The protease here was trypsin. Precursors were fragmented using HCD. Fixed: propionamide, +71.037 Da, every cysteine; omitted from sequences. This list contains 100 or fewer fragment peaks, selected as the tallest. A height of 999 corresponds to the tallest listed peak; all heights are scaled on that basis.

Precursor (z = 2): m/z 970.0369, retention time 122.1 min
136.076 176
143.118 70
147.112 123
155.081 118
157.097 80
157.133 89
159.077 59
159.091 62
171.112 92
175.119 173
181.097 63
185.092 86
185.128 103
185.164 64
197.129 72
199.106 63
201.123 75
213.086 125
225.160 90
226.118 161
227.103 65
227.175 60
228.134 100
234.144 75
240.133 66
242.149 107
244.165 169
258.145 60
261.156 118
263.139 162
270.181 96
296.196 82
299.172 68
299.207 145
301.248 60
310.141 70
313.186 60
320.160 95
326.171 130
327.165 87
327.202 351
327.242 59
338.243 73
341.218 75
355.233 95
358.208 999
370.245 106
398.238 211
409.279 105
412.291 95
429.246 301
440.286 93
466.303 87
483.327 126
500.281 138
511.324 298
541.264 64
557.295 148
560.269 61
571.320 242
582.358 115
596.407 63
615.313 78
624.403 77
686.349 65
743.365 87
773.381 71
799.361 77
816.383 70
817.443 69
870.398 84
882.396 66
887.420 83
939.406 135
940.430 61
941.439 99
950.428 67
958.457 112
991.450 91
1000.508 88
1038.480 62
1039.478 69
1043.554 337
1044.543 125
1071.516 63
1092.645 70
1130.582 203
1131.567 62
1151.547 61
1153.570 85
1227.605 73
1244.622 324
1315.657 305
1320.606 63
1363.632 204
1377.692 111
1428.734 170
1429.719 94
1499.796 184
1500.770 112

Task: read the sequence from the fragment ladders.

Precursor m/z = 970.0369, charge = 2+, neutral mass = 1938.059 Da.

Series: y; read from: C-terminus; start: water plus a proton (19.018):
y1 147.112: +128.094 = K
y 261.156: +114.044 = tentatively N, or G + G
y 358.208: +97.052 = P
y 429.246: +71.038 = A
y 500.281: +71.035 = A
y 571.320: +71.039 = A
y 817.443: +246.123 = maybe F + V, or M(+15.99) + V; order not shown
y 1043.554: +226.111 = maybe E + P; order not shown
y 1130.582: +87.028 = S
y 1244.622: +114.040 = N
y 1315.657: +71.035 = A
y 1428.734: +113.077 = L/I
From the last y ion to the whole peptide (MH+): 510.33 = unidentified residues

The b series goes from the N-terminus, and its starting value is a proton (1.007):
b 157.097: +156.090 = maybe R, or G + V; order not shown
b 270.181: +113.084 = L/I
b 327.202: +57.021 = G
b 440.286: +113.084 = L/I
b 511.324: +71.038 = A
b 624.403: +113.079 = L/I

So far the sequence reads [156.090 Da]LGLALANS[226.111 Da][246.123 Da]AAAP[114.044 Da]K, with masses in place of the unread parts. Mass does not tell L from I, so L stands for either.

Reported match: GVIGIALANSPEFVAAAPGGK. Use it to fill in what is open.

156.090: GV, 156.090 by calculation
226.111: PE, 226.095 by calculation
246.123: FV, 246.137 by calculation
114.044: GG, 114.043 by calculation
Total: 1938.057 Da calculated, 1938.059 Da from the precursor.

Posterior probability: 0.99
Annotation: 147.112 is y1 | 157.097 is b2 | 226.118 is int APG | 240.133 is int AAP | 242.149 is int GIA | 261.156 is y3 | 270.181 is b3 | 299.172 is int LAN | 299.207 is a4 | 313.186 is int VAAA | 327.202 is b4 | 355.233 is int IGIA | 358.208 is y4 | 412.291 is a5 | 429.246 is y5 | 440.286 is b5 | 483.327 is a6 | 500.281 is y6 | 511.324 is b6 | 571.320 is y7 | 615.313 is int PEFVAA | 624.403 is b7 | 817.443 is y9 | 1043.554 is y11 | 1130.582 is y12 | 1227.605 is y13-NH3 | 1244.622 is y13 | 1315.657 is y14 | 1428.734 is y15 | 1499.796 is y16